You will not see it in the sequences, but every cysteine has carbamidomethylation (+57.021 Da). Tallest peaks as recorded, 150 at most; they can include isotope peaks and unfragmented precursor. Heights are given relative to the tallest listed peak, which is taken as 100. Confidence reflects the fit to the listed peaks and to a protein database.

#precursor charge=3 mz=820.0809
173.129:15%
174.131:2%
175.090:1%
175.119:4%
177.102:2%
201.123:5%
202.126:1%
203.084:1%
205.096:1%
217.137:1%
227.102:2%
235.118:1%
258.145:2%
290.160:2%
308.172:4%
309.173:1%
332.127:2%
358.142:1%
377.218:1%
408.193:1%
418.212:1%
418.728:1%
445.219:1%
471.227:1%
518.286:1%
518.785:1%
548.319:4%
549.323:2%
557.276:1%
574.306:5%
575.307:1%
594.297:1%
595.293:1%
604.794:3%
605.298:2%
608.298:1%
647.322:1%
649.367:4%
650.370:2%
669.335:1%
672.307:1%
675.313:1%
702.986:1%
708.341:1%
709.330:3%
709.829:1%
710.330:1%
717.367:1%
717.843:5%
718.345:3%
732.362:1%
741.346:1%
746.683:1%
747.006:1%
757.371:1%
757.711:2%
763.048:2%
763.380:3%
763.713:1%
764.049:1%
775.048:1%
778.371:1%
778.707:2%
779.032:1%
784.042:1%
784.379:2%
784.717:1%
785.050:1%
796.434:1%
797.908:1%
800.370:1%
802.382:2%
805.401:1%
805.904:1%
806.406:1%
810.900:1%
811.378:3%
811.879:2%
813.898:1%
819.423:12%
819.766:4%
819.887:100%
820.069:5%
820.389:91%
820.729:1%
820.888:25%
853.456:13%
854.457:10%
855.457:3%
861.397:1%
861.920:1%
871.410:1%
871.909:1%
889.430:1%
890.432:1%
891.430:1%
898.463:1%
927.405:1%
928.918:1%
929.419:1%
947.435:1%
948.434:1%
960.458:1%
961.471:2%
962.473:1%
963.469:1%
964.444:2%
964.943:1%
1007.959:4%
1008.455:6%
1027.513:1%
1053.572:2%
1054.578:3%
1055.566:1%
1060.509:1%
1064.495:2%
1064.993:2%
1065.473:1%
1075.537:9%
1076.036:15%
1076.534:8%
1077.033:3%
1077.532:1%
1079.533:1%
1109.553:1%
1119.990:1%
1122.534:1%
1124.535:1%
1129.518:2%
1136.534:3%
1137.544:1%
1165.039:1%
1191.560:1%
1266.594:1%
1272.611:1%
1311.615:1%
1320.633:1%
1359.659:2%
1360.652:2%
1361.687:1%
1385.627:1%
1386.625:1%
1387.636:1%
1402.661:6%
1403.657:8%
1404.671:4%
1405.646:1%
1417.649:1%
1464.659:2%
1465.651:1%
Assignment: not identified
Precursor neutral mass: 2457.221 Da

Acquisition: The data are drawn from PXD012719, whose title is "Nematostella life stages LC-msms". The sample is from Nematostella vectensis. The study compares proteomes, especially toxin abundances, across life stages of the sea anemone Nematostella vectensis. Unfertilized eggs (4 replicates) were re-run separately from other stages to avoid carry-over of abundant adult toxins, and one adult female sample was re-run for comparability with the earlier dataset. Digested with trypsin. Instrument: Q Exactive (fragmentation by HCD).